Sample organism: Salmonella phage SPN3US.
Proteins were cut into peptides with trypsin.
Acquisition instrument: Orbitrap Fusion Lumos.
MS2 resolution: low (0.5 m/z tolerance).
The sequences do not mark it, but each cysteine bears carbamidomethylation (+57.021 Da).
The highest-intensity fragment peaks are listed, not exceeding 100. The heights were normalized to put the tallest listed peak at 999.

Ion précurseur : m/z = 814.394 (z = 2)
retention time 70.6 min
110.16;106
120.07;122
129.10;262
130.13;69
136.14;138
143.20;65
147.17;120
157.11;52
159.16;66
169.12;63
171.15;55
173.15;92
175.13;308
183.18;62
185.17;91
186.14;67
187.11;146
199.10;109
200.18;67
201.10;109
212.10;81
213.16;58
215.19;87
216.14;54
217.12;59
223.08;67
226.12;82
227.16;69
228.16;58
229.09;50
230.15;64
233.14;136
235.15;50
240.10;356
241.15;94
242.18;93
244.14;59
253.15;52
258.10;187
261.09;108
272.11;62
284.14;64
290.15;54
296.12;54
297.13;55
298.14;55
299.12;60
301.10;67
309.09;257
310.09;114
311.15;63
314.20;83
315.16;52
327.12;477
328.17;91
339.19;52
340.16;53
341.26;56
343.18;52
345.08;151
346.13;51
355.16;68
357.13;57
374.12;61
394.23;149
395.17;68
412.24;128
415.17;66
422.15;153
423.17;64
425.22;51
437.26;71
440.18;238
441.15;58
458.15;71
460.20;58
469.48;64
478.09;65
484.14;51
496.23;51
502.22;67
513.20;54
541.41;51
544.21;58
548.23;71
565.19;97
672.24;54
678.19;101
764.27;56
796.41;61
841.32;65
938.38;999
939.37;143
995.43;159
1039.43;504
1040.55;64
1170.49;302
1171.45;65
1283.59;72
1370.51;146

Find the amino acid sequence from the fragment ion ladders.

Precursor at m/z 814.394 and 2+, hence neutral mass 1626.773 Da.

The y ladder begins at 19.018 (water plus a proton) and is read from the C-terminus:
y1 175.13: +156.11 = R
y2 290.15: +115.02 = D
y3 437.26: +147.11 = F
y4 565.19: +127.93 = K/Q
y5 678.19: +113.00 = L/I
y6 841.32: +163.13 = Y
y7 938.38: +97.06 = P
y8 1039.43: +101.05 = T
y9 1170.49: +131.06 = M
y10 1283.59: +113.10 = L/I
y11 1370.51: +86.92 = S
From the final y ion to the whole peptide (MH+): 257.27 = a gap that could be A + W, or C(+57.02) + P, or E + K/Q, or R + T

Start at 1.007 (a proton) and follow the b series from the N-terminus:
b2 258.10: +257.09 = a gap that could be A + W, or C(+57.02) + P, or E + K/Q, or R + T
b3 345.08: +86.98 = S
b4 458.15: +113.07 = L/I

What the steps support is (257.09 Da)SLMTPYL(K/Q)FDR; they leave the rest open. Any L could be I.

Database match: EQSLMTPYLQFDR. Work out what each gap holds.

257.09 = EQ (calculated 257.101)
Peptide mass: 1626.771 Da (calculated).

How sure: 0.99
Fragment annotation: y1 = 175.13, y2 = 290.15, y3 = 437.26, y4 = 565.19, y5 = 678.19, y6 = 841.32, y7 = 938.38, y8 = 1039.43, y9 = 1170.49, y10 = 1283.59, y11 = 1370.51, b2 = 258.10, b3 = 345.08, b4 = 458.15, y1-H2O = 157.11, y2-H2O = 272.11, y4-NH3 = 548.23, y6-H2O(2+) = 412.24, b2-H2O = 240.10, b3-H2O = 327.12, b4-H2O = 440.18, b6-H2O = 672.24, a2 = 230.15, F immonium = 120.07, Y immonium = 136.14, y7 iso1 = 939.37, y8 iso1 = 1040.55, y9 iso1 = 1171.45